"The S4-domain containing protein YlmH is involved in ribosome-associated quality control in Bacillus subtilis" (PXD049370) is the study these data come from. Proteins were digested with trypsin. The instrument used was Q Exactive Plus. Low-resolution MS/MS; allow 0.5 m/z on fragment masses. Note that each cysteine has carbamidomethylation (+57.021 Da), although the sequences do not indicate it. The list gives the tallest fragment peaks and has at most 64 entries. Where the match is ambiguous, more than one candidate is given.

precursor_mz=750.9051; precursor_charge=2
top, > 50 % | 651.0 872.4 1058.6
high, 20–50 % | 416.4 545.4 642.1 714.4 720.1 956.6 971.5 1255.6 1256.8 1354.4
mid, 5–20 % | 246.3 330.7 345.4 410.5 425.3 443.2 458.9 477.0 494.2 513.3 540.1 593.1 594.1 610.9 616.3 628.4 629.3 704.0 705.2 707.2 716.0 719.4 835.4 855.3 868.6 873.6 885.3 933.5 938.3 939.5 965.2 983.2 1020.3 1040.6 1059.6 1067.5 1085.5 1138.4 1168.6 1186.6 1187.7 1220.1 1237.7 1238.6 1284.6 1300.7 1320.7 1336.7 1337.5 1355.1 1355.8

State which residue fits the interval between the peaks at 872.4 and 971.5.
The interval measures 99.1 and matches valine (V), residue mass 99.1.

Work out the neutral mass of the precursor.
1499.796 Da, which is the difference m/z − 1.00728 multiplied by 2.

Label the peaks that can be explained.
246.3 [y2 +VK], 345.4 [y3 +V], 416.4 [y4 +A], 545.4 [y5 +E], 616.3 [y6 +A], 872.4 [y8 +QQ], 971.5 [y9 +V], 1058.6 [y10 +S], 1186.6 [y11 +Q], 594.1 [y11^2+], 1300.7 [y12 +N], 651.0 [y12^2+], 443.2 [b4], 885.3 [b8], 956.6 [b9 +A], 1085.5 [b10 +E], 1255.6 [b12 +AV], 1354.4 [b13 +V], 855.3 [y8-NH3], 1040.6 [y10-H2O], 1168.6 [y11-H2O], 642.1 [y12-H2O^2+], 425.3 [b4-H2O], 513.3 [b5-NH3], 1067.5 [b10-H2O], 1138.4 [b11-H2O], 1237.7 [b12-H2O], 1336.7 [b13-H2O], 873.6 [y8 M+1], 1059.6 [y10 M+1], 1187.7 [y11 M+1], 1256.8 [b12 M+1]

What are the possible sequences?
SINQSVQQAEAVVK
Assignment confidence: 0.99
Runners-up: none